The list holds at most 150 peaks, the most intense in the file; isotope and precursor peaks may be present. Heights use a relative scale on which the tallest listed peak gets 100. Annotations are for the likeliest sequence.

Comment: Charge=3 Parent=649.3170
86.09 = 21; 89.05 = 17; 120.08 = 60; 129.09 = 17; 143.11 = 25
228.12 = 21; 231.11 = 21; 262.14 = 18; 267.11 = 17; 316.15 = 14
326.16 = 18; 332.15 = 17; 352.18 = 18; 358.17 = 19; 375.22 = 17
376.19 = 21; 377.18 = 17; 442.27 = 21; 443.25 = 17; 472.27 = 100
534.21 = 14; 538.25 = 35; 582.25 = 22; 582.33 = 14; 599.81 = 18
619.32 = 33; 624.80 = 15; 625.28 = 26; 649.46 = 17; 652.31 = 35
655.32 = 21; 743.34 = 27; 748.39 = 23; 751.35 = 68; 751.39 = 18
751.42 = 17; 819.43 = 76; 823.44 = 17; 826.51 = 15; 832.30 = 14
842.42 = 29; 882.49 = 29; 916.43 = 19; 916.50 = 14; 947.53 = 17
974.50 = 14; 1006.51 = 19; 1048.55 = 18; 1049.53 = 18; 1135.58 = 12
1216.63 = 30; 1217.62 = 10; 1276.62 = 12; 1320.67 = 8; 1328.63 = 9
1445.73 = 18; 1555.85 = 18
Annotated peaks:
y2: 262.14
y4: 472.27
y5: 619.32
y6: 748.39
y7: 819.43
y8: 947.53
y9: 1048.55
b2: 228.12
b4: 538.25
b5: 652.31
b6: 751.35
b6^2: 376.19
b10^2: 599.81
y1-H2O: 129.09
y11-H2O: 1276.62
b11-H2O^2: 655.32
a1: 143.11
y3-NH3 or b3-NH3: 358.17
y3 or b3: 375.22
imm L/I: 86.09
imm F: 120.08
Top candidate: [Carbamidomethyl]-LGFYNVFTQAEFPLDK [likely]

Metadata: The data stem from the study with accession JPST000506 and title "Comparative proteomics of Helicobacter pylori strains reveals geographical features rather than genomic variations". Sample conditions: organism: Helicobacter pylori. The protease used was trypsin. Low-resolution MS/MS; allow 0.5 m/z on fragment masses.